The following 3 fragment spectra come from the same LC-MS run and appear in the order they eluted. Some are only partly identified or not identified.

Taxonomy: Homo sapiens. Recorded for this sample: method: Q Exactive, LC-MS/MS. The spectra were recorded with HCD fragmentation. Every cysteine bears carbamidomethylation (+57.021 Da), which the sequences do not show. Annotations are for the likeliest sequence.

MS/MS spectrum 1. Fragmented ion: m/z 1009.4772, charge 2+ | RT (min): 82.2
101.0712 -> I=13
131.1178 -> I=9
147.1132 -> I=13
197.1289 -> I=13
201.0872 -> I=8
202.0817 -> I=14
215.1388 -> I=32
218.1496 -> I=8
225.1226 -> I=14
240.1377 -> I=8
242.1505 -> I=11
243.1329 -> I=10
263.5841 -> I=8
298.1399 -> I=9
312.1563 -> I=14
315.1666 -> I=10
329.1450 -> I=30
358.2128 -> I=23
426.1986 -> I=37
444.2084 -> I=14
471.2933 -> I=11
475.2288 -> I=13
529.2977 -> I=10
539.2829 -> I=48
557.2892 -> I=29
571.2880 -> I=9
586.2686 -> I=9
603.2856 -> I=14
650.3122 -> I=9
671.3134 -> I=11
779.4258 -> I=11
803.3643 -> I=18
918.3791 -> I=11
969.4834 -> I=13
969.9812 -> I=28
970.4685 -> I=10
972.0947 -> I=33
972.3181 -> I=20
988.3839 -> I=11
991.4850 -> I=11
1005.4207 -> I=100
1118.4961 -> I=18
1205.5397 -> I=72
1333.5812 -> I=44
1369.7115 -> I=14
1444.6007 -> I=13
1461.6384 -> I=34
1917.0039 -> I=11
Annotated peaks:
y4: 475.2288
y5: 603.2856
y7: 803.3643
y8: 918.3791
y9: 1005.4207
y10: 1118.4961
y11: 1205.5397
y12: 1333.5812
y13: 1461.6384
b2: 243.1329
b4: 444.2084
b5: 557.2892
y5-NH3: 586.2686
y9-NH3: 988.3839
b2-H2O: 225.1226
b3-H2O: 312.1563
b4-H2O: 426.1986
b5-H2O: 539.2829
a2: 215.1388
a5: 529.2977
internal-AE: 201.0872
internal-SN: 202.0817
internal-LQ: 242.1505
internal-ISN: 315.1666
internal-AEQ: 329.1450
immonium Q: 101.0712
Ranking:
1. Q[+0.9840]ISNLQQSISDAEQRGEN, 95%
Monoisotopic mass: 2016.9348 Da
Explained intensity: 68%
Neutral mass: 2016.940 Da

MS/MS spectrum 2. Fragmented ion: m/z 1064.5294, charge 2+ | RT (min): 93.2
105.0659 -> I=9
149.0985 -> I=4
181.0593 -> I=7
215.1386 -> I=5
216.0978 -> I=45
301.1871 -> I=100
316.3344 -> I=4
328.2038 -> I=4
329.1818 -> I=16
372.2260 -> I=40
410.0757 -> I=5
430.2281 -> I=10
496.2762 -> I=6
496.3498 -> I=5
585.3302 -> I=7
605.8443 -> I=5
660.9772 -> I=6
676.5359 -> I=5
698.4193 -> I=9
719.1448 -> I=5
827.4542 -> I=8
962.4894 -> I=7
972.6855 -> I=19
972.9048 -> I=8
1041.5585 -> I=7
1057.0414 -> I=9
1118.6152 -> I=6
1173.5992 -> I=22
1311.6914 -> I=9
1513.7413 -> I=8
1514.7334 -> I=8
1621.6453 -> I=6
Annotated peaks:
y3: 301.1871
y4: 372.2260
y6: 585.3302
y7: 698.4193
y8: 827.4542
y13: 1311.6914
y15: 1513.7413
b2: 216.0978
b3: 329.1818
b4: 430.2281
internal-LT: 215.1386
y15 M+1: 1514.7334
Ranking:
1. SQLTGQN[+0.9840]SGDVNVEINVAPGK, 55%
2. SQLTGQNSGDVN[+0.9840]VEINVAPGK, 35%
Too few site-determining ions to place the modification firmly.
Neutral mass: 2127.044 Da

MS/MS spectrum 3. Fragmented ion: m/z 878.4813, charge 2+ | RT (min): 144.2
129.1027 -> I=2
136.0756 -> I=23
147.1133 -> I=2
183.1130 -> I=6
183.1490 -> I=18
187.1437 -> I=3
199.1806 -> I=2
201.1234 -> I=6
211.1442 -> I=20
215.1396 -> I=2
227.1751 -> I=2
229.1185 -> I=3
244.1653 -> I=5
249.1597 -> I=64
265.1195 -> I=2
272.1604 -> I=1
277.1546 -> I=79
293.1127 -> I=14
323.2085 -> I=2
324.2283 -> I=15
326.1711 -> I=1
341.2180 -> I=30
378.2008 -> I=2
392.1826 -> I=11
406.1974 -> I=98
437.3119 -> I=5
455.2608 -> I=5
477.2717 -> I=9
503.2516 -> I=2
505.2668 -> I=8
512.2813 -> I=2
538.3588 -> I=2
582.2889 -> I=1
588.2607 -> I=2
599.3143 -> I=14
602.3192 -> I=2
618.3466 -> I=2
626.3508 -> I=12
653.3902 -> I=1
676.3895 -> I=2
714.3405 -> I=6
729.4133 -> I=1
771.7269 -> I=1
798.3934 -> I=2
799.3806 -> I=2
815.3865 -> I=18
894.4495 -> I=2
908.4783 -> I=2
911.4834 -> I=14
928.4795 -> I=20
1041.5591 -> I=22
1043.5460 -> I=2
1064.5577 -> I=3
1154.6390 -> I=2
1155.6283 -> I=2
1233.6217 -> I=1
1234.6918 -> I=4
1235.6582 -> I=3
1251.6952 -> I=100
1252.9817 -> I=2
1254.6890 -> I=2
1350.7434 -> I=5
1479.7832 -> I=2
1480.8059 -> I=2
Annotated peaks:
y1: 147.1133
y2: 244.1653
y3: 341.2180
y4: 455.2608
y5: 512.2813
y6: 599.3143
y7: 714.3405
y8: 815.3865
y9: 928.4795
y10: 1041.5591
y11: 1154.6390
y12: 1251.6952
y12 2+: 626.3508
b2: 277.1546
b3: 406.1974
b4: 505.2668
b5: 602.3192
y1-H2O: 129.1027
y3-H2O: 323.2085
y6-NH3: 582.2889
a2: 249.1597
a3: 378.2008
a4: 477.2717
internal-PI-CO: 183.1490
internal-IT-CO: 187.1437
internal-II-CO: 199.1806
internal-EV-CO: 201.1234
internal-PI: 211.1442
internal-IT: 215.1396
internal-II: 227.1751
internal-EV: 229.1185
internal-YE-CO: 265.1195
internal-YE: 293.1127
internal-PII: 324.2283
internal-EVP: 326.1711
internal-YEV: 392.1826
internal-PIII: 437.3119
internal-PIIIT: 538.3588
internal-PIIITD: 653.3902
immonium Y: 136.0756
Ranking:
1. IYEVPIIITDSGNPPK, 99%
Monoisotopic mass: 1754.9455 Da
Explained intensity: 91%
Neutral mass: 1754.948 Da